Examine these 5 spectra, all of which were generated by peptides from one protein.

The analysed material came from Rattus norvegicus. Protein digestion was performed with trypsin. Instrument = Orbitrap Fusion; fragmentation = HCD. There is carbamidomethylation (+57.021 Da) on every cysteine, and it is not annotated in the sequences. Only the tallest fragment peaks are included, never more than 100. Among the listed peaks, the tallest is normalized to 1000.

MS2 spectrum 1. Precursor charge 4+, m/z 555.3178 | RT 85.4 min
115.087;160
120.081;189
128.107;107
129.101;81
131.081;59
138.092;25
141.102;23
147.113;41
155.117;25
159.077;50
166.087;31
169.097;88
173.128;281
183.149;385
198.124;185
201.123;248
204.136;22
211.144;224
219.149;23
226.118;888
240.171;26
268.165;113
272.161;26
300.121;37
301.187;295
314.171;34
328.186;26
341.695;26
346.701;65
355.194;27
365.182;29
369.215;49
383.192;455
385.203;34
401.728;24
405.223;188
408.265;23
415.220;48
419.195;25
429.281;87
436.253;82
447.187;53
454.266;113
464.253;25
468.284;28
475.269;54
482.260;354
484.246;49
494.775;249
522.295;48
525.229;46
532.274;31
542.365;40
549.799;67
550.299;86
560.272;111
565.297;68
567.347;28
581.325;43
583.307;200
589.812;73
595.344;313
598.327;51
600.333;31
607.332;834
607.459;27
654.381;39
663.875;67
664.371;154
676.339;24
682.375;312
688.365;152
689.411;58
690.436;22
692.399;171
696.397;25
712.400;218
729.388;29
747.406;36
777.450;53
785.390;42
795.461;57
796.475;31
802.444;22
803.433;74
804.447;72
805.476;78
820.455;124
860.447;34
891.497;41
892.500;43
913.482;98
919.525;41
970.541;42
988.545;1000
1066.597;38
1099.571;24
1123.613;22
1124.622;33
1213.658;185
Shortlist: {"VTPAVDVIPLPQPSDFLKPGK": 0.99}
Fragment assignments:
- 147.113: y1
- 204.136: y2
- 301.187: y3
- 429.281: y4
- 542.365: y5
- 891.497: y8
- 988.545: y9
- 494.775: y9^2+
- 1213.658: y11
- 607.332: y11^2+
- 405.223: y11^3+
- 663.875: y12^2+
- 712.400: y13^2+
- 475.269: y13^3+
- 201.123: b2
- 369.215: b4
- 468.284: b5
- 583.307: b6
- 682.375: b7
- 795.461: b8
- 129.101: y1-18
- 970.541: y9-18
- 1099.571: y10-17
- 549.799: y10-18^2+
- 598.327: y11-18^2+
- 565.297: b6-18
- 664.371: b7-18
- 777.450: b8-18
- 173.128: a2
- 654.381: a7
- 141.102: int. PA-28
- 169.097: int. PA
- 183.149: int. IP-28
- 198.124: int. PQ-28
- 211.144: int. IP
- 226.118: int. PQ
- 268.165: int. PAV
- 300.121: int. PSD
- 314.171: int. VDV
- 328.186: int. DVI
- 383.192: int. PAVD
- 436.253: int. PLPQ
- 447.187: int. PSDF
- 482.260: int. PAVDV
- 525.229: int. PQPSD
- 560.272: int. PSDFL
- 595.344: int. PAVDVI
- 688.365: int. PSDFLK
- 120.081: imm. F
- 550.299: y10-18^2+ isotope
- 892.500: y8 isotope
Likely interfering peptide: SALTVQFVQGIFVEK (3+), giving b2 159.077, b3 272.161, y4 522.295, b6 600.333, y6 692.399, b7 747.406, y7 820.455, y8 919.525, y9 1066.597

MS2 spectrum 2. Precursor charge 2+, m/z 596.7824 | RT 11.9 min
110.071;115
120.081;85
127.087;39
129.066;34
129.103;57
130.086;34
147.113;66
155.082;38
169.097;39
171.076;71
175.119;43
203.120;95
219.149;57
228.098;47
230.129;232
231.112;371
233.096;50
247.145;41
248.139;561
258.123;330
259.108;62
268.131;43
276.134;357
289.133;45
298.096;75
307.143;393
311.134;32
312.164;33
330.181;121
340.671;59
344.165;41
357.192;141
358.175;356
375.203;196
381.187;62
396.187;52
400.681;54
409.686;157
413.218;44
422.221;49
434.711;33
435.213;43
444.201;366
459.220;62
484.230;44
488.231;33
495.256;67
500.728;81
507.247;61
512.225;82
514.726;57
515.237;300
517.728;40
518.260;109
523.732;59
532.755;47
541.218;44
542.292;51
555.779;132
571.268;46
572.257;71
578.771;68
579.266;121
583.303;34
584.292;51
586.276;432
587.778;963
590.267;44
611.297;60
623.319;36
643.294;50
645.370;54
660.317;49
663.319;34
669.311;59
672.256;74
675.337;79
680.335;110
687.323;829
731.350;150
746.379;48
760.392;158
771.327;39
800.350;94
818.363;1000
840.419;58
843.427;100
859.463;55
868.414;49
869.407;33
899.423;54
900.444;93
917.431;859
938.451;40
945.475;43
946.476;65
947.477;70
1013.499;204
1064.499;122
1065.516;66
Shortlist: {"QFVMTAAHCK": 0.99}
Fragment assignments:
- 147.113: y1
- 307.143: y2
- 444.201: y3
- 515.237: y4
- 586.276: y5
- 687.323: y6
- 344.165: y6^2+
- 818.363: y7
- 409.686: y7^2+
- 917.431: y8
- 459.220: y8^2+
- 1064.499: y9
- 532.755: y9^2+
- 276.134: b2
- 375.203: b3
- 523.732: b9^2+
- 129.103: y1-18
- 130.086: y1-17
- 289.133: y2-18
- 669.311: y6-18
- 800.350: y7-18
- 400.681: y7-18^2+
- 899.423: y8-18
- 258.123: b2-18
- 259.108: b2-17
- 357.192: b3-18
- 358.175: b3-17
- 488.231: b4-18
- 590.267: b5-17
- 660.317: b6-18
- 731.350: b7-18
- 868.414: b8-18
- 434.711: b8-18^2+
- 514.726: b9-18^2+
- 248.139: a2
- 587.778: p-18^2+
- 219.149: int. FV-28
- 233.096: int. MT
- 247.145: int. FV
- 298.096: int. HC
- 381.187: int. TAAH
- 110.071: imm. H
- 120.081: imm. F

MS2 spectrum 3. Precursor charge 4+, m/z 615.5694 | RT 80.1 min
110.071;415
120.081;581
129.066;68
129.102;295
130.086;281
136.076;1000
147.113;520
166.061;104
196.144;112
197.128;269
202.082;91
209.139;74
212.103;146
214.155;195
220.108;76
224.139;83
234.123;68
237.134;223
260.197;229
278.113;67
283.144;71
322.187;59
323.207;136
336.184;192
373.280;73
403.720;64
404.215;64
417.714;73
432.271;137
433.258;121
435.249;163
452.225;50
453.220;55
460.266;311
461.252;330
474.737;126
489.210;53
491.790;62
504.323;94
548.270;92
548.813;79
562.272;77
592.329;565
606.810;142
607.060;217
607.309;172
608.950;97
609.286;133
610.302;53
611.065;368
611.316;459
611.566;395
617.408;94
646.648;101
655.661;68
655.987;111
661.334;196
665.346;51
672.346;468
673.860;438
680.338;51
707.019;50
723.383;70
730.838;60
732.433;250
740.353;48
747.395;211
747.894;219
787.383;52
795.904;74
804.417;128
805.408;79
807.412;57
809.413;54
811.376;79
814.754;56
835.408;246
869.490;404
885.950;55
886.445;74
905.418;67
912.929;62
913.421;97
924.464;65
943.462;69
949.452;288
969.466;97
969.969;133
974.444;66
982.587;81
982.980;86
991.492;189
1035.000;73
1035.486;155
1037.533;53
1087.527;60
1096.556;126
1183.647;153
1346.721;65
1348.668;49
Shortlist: {"QIVHPNYNFYSNLHDIMLLK": 0.99}
Fragment assignments:
- 147.113: y1
- 260.197: y2
- 373.280: y3
- 504.323: y4
- 617.408: y5
- 732.433: y6
- 869.490: y7
- 435.249: y7^2+
- 491.790: y8^2+
- 548.813: y9^2+
- 1183.647: y10
- 592.329: y10^2+
- 1346.721: y11
- 673.860: y11^2+
- 747.395: y12^2+
- 804.417: y13^2+
- 885.950: y14^2+
- 991.492: y16^2+
- 661.334: y16^3+
- 707.019: y17^3+
- 129.102: y1-18
- 130.086: y1-17
- 665.346: y11-17^2+
- 982.980: y16-17^2+
- 224.139: b2-18
- 323.207: b3-18
- 460.266: b4-18
- 461.252: b4-17
- 672.346: b6-17
- 336.184: b6-18^2+
- 835.408: b7-17
- 417.714: b7-18^2+
- 949.452: b8-17
- 474.737: b8-18^2+
- 548.270: b9-18^2+
- 730.838: b12-17^2+
- 787.383: b13-17^2+
- 912.929: b15-18^2+
- 913.421: b15-17^2+
- 969.466: b16-18^2+
- 969.969: b16-17^2+
- 1035.486: b17-17^2+
- 214.155: a2
- 611.065: p-18^4+
- 611.316: p-17^4+
- 202.082: int. SN
- 209.139: int. VH-28
- 212.103: int. PN
- 237.134: int. VH
- 278.113: int. NY
- 452.225: int. SNLH
- 489.210: int. PNYN
- 110.071: imm. H
- 120.081: imm. F
- 136.076: imm. Y
- 611.566: p-17^4+ isotope
- 747.894: y12^2+ isotope
- 886.445: y14^2+ isotope

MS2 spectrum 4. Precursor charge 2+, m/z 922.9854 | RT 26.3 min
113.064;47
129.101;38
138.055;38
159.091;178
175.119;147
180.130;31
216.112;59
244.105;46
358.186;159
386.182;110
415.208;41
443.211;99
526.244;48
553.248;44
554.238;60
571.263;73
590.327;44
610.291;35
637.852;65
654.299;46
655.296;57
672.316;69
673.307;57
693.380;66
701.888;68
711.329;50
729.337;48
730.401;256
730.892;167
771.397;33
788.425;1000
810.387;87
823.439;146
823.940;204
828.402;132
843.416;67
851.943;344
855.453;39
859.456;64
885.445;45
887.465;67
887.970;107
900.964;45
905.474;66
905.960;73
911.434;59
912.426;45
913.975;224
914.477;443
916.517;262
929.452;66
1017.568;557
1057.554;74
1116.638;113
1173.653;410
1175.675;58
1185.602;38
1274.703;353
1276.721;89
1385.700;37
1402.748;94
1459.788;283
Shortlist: {"AAGWGQTGVTKPTSNTLR": 0.99}
Fragment assignments:
- 175.119: y1
- 590.327: y5
- 788.425: y7
- 916.517: y8
- 1017.568: y9
- 1116.638: y10
- 1173.653: y11
- 1274.703: y12
- 637.852: y12^2+
- 1402.748: y13
- 701.888: y13^2+
- 1459.788: y14
- 730.401: y14^2+
- 823.439: y15^2+
- 851.943: y16^2+
- 887.465: y17^2+
- 386.182: b4
- 443.211: b5
- 571.263: b6
- 672.316: b7
- 729.337: b8
- 828.402: b9
- 929.452: b10
- 1057.554: b11
- 771.397: y7-17
- 693.380: y13-17^2+
- 553.248: b6-18
- 554.238: b6-17
- 654.299: b7-18
- 655.296: b7-17
- 711.329: b8-18
- 810.387: b9-18
- 911.434: b10-18
- 912.426: b10-17
- 358.186: a4
- 415.208: a5
- 913.975: p-18^2+
- 914.477: p-17^2+
- 159.091: imm. W
- 823.940: y15^2+ isotope
- 887.970: y17^2+ isotope

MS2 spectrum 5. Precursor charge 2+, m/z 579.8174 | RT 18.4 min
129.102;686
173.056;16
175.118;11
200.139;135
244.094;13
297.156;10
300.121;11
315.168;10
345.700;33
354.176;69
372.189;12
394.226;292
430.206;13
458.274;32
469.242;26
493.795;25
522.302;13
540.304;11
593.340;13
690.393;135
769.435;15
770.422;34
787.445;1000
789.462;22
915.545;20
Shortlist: {"GDAKPPAVFTR": 0.99}
Fragment assignments:
- 175.118: y1
- 522.302: y4
- 593.340: y5
- 690.393: y6
- 345.700: y6^2+
- 787.445: y7
- 394.226: y7^2+
- 915.545: y8
- 458.274: y8^2+
- 493.795: y9^2+
- 173.056: b2
- 244.094: b3
- 372.189: b4
- 469.242: b5
- 769.435: y7-18
- 770.422: y7-17
- 354.176: b4-18
- 200.139: int. AK
- 315.168: int. DAK

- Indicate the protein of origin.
  Mast cell protease 1 (Mcpt1, P09650).

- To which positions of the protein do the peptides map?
  QFVMTAAHCK (58-67), QIVHPNYNFYSNLHDIMLLK (95-114), VTPAVDVIPLPQPSDFLKPGK (121-141), AAGWGQTGVTKPTSNTLR (145-162), GDAKPPAVFTR (221-231).

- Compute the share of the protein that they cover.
  80 out of 260 residues (31%).